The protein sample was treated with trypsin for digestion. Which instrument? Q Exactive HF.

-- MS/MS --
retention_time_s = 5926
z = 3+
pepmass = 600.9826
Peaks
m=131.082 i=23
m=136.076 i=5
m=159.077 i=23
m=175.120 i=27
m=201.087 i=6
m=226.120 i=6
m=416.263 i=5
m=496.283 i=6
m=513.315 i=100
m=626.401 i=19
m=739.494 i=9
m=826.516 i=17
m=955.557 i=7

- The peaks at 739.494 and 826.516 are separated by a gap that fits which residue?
  The spacing of 87.022 matches serine (S), whose residue mass is 87.032.

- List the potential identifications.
  * SADSTAELAESLIPQIR	0.99

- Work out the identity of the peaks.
  a2 (131.082) | b2 (159.077) | y1 (175.120) | internal AE (201.087) | internal PQ (226.120) | y3 (416.263) | y4-NH3 (496.283) | y4 (513.315) | y5 (626.401) | y6 (739.494) | y7 (826.516) | y8 (955.557)

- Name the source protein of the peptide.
  DUF4245 domain-containing protein (NMQ05_12095, A0ACD4B2U9, Microbacterium maritypicum), residues 192 to 208; number of other genes with the same peptide: 1.

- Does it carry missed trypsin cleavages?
  No missed sites.

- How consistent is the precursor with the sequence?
  A theoretical m/z of 600.9828 puts the error at -0.3 ppm.